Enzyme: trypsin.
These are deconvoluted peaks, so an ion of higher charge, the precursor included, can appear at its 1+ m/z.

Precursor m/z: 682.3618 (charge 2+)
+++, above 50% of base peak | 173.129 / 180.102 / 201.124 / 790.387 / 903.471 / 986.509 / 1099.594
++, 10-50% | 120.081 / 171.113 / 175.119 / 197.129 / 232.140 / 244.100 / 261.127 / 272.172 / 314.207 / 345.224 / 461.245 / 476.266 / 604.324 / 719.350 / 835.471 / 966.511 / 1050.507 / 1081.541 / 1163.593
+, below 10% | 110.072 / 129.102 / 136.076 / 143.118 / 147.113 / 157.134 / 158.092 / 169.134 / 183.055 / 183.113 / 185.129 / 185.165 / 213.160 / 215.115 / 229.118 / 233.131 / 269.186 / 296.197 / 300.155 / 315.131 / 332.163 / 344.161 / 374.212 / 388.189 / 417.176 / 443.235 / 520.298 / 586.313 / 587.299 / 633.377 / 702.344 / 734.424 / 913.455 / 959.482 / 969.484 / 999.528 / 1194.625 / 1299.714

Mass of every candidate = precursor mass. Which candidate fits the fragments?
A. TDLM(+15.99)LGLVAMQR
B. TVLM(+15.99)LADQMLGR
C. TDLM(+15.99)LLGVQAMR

B, that is, TVLM(+15.99)LADQMLGR.

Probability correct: 90%
Ions assigned:
143.118 int. LG-CO
157.134 int. LA-CO
158.092 y1-NH3
171.113 int. LG
173.129 a2
175.119 y1
183.113 b2-H2O
185.129 int. LA
185.165 int. VL-CO
201.124 b2
213.160 int. VL
215.115 y2-NH3
232.140 y2
233.131 int. LM(+15.99)-CO
261.127 int. LM(+15.99)
296.197 b3-H2O
300.155 int. LAD
314.207 b3
315.131 int. ADQ
332.163 int. M(+15.99)LA
345.224 y3
374.212 int. LM(+15.99)L
443.235 b4-H2O
461.245 b4
476.266 y4
587.299 y5-NH3
604.324 y5
719.350 y6
790.387 y7
903.471 y8
986.509 y9-CH4SO
1050.507 y9
1099.594 y10-CH4SO
1163.593 y10